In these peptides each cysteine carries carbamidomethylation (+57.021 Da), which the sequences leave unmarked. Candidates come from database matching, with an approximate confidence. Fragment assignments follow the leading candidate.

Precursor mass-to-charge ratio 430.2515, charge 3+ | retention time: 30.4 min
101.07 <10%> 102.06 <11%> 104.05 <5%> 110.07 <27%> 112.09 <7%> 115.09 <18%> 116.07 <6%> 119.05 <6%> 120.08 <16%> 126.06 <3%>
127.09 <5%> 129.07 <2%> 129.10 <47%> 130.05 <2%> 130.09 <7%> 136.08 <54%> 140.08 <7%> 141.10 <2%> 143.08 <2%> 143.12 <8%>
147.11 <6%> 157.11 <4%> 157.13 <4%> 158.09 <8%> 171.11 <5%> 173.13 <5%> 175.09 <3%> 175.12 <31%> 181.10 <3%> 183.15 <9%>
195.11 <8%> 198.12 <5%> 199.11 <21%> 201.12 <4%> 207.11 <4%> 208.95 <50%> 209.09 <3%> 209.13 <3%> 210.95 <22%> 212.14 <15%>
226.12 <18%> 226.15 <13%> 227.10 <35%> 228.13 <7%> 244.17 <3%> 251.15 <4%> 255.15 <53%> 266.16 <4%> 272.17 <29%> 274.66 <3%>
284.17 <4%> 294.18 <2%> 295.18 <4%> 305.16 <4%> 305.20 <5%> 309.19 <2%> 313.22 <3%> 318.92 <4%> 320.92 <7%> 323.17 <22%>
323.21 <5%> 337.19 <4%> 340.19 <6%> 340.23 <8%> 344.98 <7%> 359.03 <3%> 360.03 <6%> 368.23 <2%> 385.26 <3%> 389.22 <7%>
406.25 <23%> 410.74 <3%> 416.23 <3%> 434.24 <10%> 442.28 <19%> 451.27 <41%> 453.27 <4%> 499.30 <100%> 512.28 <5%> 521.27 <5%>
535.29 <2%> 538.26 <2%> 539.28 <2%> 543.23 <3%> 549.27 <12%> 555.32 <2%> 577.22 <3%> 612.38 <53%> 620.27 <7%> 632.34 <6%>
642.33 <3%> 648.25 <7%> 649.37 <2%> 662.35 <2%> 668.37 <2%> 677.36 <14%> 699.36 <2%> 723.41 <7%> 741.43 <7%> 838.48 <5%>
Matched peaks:
mz,ion
101.07,imm(Q)
102.06,imm(E)
112.09,imm(R-NH3)
157.11,y1-H2O+
158.09,y1-NH3+
175.12,y1+
209.13,b2-NH3+
226.15,b2+
228.13,int. LGG
255.15,y2-NH3+
272.17,y2+
274.66,b5++
305.20,b3-H2O+
323.17,int. PPQ
323.21,b3+
340.19,int. PEL
368.23,y3-NH3+
385.26,y3+
410.74,y8-H2O++
434.24,b4-NH3+
442.28,y4+
451.27,b4+
499.30,y5+
549.27,int. PPQPE
612.38,y6+
649.37,a6+
677.36,b6+
723.41,y7-H2O+
741.43,y7+
838.48,y8+
Candidates, best first:
1. KPPQPELGGLPR [very high]
Modified residues: none; Calculated mass: 1287.7299 Da; Intensity explained: 45%; Bonds covered: 10 of 11; Protein: PML-RARA-regulated adapter molecule 1 (PRAM1, Q96QH2); Residues whose order the peaks leave open: K1-P2

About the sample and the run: Origin (species): Homo sapiens. The study maps proteome changes in primary human peripheral blood mononuclear cells upon inflammatory stimulation and subsequent dexamethasone treatment. This dataset holds the nuclear protein fraction of untreated control cells from three donors, each split into four fractions and measured twice. The protease here was trypsin. Tandem mass spectra were obtained by HCD.